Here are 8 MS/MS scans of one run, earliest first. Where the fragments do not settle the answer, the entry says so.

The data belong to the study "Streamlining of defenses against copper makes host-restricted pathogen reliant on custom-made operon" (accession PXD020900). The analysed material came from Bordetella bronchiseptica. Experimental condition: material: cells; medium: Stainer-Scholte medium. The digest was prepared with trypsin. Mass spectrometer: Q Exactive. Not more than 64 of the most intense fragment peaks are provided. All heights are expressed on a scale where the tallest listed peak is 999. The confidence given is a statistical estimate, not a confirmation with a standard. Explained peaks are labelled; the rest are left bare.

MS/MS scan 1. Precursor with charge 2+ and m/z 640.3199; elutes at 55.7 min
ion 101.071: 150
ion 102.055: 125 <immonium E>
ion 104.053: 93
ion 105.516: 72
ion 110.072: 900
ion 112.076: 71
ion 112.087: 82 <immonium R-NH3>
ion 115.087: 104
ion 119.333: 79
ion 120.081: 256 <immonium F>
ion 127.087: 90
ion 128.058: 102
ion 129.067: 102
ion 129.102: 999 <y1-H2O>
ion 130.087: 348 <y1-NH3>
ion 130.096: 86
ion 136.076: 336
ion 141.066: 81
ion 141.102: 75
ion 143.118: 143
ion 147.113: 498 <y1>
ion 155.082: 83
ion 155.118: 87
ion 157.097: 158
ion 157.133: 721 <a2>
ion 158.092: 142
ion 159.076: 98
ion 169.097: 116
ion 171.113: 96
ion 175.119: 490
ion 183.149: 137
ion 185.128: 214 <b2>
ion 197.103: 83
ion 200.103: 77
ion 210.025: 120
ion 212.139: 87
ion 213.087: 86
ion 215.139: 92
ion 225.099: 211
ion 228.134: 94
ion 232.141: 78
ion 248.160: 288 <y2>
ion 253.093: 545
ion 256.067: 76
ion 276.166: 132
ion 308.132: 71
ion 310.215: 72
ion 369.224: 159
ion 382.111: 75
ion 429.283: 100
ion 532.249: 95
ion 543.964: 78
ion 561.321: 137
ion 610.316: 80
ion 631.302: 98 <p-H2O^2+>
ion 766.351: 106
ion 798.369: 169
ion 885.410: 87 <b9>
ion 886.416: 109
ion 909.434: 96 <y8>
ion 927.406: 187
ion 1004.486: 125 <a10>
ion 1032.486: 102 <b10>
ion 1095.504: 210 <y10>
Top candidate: AIAN[Deamidated]GRDEGFTK
Match probability: 0.50
Other candidates: n/a
Neutral mass: 1278.625 Da

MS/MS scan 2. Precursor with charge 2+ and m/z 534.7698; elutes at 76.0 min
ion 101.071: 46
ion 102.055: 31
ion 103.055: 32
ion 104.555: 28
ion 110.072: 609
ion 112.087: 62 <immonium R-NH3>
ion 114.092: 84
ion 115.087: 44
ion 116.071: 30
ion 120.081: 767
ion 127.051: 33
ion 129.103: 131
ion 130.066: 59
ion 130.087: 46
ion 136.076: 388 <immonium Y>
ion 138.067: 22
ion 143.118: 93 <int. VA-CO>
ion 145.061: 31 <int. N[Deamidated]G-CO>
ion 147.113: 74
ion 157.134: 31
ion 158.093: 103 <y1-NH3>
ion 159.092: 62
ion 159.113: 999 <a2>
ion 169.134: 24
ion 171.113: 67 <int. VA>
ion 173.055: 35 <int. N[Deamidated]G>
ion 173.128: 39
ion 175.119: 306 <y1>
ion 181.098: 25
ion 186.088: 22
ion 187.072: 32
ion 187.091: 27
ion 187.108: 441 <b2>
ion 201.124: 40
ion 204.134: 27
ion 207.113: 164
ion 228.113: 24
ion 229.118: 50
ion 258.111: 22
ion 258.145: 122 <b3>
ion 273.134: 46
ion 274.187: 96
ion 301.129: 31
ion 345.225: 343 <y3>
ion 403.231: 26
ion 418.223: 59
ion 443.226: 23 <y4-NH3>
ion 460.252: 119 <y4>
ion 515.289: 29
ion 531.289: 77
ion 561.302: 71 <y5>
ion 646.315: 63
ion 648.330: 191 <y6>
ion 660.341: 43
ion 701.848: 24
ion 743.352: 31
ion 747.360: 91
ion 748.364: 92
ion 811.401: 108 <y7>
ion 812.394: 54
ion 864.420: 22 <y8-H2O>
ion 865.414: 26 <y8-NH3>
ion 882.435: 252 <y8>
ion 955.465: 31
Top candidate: SVAYSTN[Deamidated]GLR
Match probability: 0.99
Other candidates: n/a
Modified residues: deamidation on N7
Calculated mass: 1067.5247 Da
Bond coverage: 7 of 9
Protein: Basal-body rod modification protein FlgD (flgD, A0ABR4REN5)
Neutral mass: 1067.525 Da

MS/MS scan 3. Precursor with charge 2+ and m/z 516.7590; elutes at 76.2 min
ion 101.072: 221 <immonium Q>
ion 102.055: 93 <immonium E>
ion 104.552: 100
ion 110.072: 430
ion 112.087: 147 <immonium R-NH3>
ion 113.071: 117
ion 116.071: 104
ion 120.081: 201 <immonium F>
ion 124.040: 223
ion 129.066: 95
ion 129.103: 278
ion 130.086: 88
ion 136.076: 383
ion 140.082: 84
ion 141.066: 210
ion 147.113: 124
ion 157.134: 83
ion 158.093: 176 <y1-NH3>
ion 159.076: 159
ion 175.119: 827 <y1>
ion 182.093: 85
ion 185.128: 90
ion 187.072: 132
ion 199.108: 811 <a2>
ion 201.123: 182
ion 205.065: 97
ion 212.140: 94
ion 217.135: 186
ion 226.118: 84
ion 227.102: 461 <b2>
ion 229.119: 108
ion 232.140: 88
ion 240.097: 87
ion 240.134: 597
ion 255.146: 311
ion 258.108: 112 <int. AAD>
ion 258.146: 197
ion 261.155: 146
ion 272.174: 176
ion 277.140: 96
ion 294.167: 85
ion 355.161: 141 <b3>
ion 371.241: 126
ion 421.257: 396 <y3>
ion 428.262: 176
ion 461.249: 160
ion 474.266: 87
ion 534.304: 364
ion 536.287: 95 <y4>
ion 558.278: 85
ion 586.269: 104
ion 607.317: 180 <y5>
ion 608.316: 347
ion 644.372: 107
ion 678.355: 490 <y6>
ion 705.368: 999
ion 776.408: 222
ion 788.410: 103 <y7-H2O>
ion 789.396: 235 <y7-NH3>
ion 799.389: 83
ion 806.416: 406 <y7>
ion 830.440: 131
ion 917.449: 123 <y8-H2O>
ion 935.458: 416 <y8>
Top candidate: PEQAADFVR
Match probability: 0.99
Other candidates: n/a
Modified residues: none
Calculated mass: 1031.5036 Da
Bond coverage: 7 of 8
Protein: Fructose-1,6-bisphosphate aldolase (fba, A0ABR4R8W4)
Neutral mass: 1031.503 Da

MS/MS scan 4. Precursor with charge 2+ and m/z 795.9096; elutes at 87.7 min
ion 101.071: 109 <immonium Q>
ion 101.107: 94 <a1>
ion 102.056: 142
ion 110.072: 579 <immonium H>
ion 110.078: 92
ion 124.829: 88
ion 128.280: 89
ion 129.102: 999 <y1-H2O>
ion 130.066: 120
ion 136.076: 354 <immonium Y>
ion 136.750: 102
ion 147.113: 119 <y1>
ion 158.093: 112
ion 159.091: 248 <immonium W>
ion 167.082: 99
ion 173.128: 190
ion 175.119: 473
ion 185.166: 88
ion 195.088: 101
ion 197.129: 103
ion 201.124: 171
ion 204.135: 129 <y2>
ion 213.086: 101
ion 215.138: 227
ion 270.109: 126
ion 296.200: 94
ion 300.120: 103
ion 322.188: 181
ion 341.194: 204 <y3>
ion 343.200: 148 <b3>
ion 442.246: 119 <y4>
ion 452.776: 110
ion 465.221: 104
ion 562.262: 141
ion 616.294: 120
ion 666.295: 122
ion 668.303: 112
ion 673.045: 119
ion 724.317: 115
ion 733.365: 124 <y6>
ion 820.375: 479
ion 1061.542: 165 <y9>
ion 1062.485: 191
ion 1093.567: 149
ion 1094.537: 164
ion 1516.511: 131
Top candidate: KVDWTQVYQTHGK with an M+1 precursor
Match probability: 0.99
Other candidates: n/a
Modified residues: none
Calculated mass: 1588.7998 Da
Bond coverage: 7 of 12
Protein: N-acetyltransferase YedL (L490_1479, A0ABR4R9S2)
Neutral mass: 1589.805 Da (M+1 peak)

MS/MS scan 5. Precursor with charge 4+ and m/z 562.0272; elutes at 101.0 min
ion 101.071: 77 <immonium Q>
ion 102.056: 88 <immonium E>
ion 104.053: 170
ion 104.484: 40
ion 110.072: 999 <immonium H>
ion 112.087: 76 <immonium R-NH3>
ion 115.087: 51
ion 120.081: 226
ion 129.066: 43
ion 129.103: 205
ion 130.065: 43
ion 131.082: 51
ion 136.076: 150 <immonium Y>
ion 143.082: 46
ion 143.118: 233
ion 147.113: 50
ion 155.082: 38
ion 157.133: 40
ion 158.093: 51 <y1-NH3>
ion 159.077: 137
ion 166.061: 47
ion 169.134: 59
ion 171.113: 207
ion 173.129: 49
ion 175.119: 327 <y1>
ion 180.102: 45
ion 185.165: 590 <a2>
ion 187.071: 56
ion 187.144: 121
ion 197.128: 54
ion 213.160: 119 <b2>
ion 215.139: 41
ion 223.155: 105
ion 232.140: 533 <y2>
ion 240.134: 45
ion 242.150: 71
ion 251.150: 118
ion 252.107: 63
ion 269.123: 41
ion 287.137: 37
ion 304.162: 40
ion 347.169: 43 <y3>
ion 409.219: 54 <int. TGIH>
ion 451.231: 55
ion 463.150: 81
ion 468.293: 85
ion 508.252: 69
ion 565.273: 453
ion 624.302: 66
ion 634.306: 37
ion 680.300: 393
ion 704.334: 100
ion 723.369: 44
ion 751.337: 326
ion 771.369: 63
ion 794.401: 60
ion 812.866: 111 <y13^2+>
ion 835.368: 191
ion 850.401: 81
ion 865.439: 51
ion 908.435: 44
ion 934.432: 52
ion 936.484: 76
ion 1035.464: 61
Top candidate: LVTGIHNEDTIEQYREN[Deamidated]GR
Match probability: 0.65
Other candidates: n/a
Neutral mass: 2244.080 Da

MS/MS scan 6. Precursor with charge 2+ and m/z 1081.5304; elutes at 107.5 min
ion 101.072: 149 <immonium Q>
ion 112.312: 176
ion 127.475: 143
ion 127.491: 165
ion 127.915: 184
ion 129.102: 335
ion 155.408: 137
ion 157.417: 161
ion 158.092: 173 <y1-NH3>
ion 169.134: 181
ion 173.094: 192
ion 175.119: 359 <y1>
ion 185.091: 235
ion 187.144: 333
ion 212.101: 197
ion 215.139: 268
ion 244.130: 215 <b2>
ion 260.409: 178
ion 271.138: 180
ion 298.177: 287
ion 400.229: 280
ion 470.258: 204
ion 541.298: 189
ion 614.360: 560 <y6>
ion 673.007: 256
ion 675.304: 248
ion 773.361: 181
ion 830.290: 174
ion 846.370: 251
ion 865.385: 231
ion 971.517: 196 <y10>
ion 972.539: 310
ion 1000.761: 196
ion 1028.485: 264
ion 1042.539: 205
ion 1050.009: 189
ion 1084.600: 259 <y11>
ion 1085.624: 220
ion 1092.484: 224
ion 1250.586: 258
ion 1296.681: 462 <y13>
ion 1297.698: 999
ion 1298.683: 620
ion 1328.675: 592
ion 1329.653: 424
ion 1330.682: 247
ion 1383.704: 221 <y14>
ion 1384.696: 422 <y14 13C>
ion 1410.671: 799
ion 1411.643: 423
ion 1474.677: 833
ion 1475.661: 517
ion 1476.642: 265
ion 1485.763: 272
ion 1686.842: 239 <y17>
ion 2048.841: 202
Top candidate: KDETSN[Deamidated]TSPDISAAQPASALR with an M+2 precursor
Match probability: 0.55
Other candidates: KDETSNTSPDISAAQPASALR with an M+3 precursor 0.35
Deamidation and a 13C precursor both add about 1 Da.
Protein: L-2,4-diaminobutyric acid acetyltransferase (ectA, Q7WHI7)
Neutral mass: 2161.046 Da (M+2 peak)

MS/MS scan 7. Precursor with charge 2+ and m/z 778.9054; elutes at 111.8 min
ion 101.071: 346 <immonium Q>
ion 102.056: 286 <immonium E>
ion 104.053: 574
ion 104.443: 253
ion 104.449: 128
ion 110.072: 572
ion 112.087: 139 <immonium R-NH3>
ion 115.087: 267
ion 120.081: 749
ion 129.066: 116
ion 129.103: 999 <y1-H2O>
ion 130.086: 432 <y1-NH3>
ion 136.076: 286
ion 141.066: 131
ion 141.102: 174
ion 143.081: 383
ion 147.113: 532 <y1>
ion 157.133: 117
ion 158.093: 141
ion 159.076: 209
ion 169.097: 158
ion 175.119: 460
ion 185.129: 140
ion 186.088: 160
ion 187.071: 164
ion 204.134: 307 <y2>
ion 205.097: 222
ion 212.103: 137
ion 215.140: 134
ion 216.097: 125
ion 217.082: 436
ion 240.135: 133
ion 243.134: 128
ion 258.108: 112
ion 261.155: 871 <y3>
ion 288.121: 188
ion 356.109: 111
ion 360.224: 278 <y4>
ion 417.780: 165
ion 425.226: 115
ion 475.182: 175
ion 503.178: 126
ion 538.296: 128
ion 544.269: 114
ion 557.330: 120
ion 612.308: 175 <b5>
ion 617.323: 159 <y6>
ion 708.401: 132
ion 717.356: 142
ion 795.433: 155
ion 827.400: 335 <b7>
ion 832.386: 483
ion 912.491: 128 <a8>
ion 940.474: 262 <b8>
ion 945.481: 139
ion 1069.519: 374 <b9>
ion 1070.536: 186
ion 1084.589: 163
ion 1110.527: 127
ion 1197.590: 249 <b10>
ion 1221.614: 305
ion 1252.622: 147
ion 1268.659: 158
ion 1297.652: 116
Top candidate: [Formyl]-RINAESQIEQVGGK
Match probability: 0.50
Other candidates: n/a
Neutral mass: 1555.796 Da

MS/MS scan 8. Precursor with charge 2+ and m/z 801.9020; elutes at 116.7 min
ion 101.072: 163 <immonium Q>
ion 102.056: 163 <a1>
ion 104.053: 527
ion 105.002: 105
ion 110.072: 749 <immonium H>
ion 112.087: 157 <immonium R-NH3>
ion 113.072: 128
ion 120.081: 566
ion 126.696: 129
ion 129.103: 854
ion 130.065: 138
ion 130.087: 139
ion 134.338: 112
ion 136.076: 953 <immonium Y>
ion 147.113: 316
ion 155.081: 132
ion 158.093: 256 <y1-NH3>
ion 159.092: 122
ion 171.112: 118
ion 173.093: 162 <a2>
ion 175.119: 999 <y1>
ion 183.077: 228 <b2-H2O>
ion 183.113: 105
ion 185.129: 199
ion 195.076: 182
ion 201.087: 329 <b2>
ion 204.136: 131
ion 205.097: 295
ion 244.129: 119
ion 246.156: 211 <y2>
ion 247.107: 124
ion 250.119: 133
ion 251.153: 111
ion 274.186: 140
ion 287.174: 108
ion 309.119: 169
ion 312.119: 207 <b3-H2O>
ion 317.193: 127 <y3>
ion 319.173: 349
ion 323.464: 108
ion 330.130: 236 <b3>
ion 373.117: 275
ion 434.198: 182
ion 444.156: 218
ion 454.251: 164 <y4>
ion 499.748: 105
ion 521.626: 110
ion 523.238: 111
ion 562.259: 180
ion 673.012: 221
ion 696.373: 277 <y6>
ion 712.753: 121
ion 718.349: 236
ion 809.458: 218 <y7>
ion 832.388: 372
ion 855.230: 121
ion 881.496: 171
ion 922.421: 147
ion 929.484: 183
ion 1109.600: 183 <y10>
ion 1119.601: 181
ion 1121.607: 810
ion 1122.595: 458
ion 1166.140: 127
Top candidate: EAEYTQALIEHAAR with an M+1 precursor
Match probability: 0.99
Other candidates: n/a
Modified residues: none
Calculated mass: 1600.7845 Da
Bond coverage: 9 of 13
Protein: Transcriptional regulator, IclR family, C-terminal domain protein (L490_2572, A0ABR4RDB6)
Neutral mass: 1601.789 Da (M+1 peak)